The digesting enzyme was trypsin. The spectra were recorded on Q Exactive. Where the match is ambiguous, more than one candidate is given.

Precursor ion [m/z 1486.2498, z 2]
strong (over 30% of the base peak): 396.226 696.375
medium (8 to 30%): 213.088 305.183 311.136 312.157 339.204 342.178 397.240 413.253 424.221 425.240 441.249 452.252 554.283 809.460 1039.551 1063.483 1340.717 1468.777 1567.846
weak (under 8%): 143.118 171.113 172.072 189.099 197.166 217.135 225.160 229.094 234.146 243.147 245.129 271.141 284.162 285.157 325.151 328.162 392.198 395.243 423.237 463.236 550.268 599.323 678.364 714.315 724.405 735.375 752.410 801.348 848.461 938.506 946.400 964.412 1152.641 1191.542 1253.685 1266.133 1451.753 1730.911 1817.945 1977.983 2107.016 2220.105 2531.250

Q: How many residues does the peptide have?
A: It has 27 residues.

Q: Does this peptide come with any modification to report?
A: Yes, specifically carbamidomethylation on C11.

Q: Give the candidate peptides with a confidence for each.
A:
#1 GLNGVPDVIEC(cam)SYVQSTITELPFFASK 0.99

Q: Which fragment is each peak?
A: 234.146 y2+, 305.183 y3+, 452.252 y4+, 599.323 y5+, 696.375 y6+, 809.460 y7+, 938.506 y8+, 1039.551 y9+, 1152.641 y10+, 1253.685 y11+, 1340.717 y12+, 1468.777 y13+, 1567.846 y14+, 1730.911 y15+, 1817.945 y16+, 1977.983 y17+, 2107.016 y18+, 2220.105 y19+, 2531.250 y22+, 1266.133 y22++, 171.113 b2+, 285.157 b3+, 342.178 b4+, 441.249 b5+, 678.364 y6-H2O+, 1451.753 y13-NH3+, 325.151 b4-NH3+, 423.237 b5-H2O+, 424.221 b5-NH3+, 735.375 b8-NH3+, 848.461 b9-NH3+, 143.118 a2+, 413.253 a5+, 172.072 int. NG, 213.088 int. PD, 217.135 int. PF-CO, 245.129 int. PF, 271.141 int. NGV, 312.157 int. VPD, 392.198 int. PFF, 425.240 int. PDVI, 463.236 int. PFFA, 550.268 int. PFFAS, 554.283 int. PDVIE, 714.315 int. PDVIEC(cam)

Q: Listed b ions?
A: b2, b3, b4 and b5.